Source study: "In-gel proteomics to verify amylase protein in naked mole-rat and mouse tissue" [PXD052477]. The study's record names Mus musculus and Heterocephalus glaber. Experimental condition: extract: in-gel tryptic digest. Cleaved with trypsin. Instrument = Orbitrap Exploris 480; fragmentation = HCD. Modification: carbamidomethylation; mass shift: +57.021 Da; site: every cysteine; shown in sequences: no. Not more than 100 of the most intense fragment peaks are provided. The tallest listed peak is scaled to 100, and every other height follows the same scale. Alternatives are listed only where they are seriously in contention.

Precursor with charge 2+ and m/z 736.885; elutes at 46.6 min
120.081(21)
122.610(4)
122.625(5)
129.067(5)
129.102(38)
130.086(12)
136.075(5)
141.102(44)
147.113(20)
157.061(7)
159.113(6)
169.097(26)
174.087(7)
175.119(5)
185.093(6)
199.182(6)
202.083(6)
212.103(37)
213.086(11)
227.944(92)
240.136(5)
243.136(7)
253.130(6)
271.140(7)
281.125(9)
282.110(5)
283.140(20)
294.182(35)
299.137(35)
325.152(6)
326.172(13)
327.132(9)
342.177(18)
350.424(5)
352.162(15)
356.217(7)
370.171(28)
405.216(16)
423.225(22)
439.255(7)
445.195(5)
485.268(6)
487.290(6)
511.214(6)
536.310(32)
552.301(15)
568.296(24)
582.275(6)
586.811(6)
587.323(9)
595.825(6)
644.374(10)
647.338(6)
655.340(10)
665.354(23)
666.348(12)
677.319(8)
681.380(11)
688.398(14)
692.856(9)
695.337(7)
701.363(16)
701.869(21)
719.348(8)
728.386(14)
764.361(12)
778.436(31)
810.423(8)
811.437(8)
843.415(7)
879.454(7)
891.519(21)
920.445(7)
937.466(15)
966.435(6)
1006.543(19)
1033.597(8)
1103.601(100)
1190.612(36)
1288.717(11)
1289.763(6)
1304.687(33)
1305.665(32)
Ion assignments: {"y1 +K": 147.113, "y2 +F": 294.182, "y3 +E": 423.225, "y4 +I": 536.310, "y5 +E": 665.354, "y6 +L": 778.436, "y7 +I": 891.519, "y8 +D": 1006.543, "y9 +P": 1103.601, "y9(2+)": 552.301, "y10 +S": 1190.612, "y10(2+)": 595.825, "y11 +N": 1304.687, "y12(2+) +P": 701.363, "b2 +AP": 169.097, "b3 +N": 283.140, "b4 +S": 370.171, "b7 +PDI": 695.337, "b9 +LE": 937.466, "y1-H2O": 129.102, "y1-NH3": 130.086, "y3-H2O": 405.216, "y5-H2O": 647.338, "y10-H2O(2+)": 586.811, "y12-NH3(2+)": 692.856, "b4-H2O": 352.162, "b7-H2O": 677.319, "b9-NH3": 920.445, "a2": 141.102, "a4": 342.177, "prec-NH3(2+)": 728.386, "int. NS-CO": 174.087, "int. SP": 185.093, "int. NS": 202.083, "int. PN": 212.103, "int. PD": 213.086, "int. LE": 243.136, "int. PNS-H2O": 281.125, "int. PNS": 299.137, "int. PDI": 326.172, "int. ILE": 356.217, "int. PDIL": 439.255, "int. PNSPD": 511.214, "int. PDILE": 568.296, "int. PDILEI": 681.380, "imm F": 120.081, "y12(2+) iso1": 701.869}
Proposed peptide: APNSPDILEIEFK
Confidence: 99%
Elemental formula: C67H105N15O22
Explained intensity: 71%
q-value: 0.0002
Stretches of unproven order: none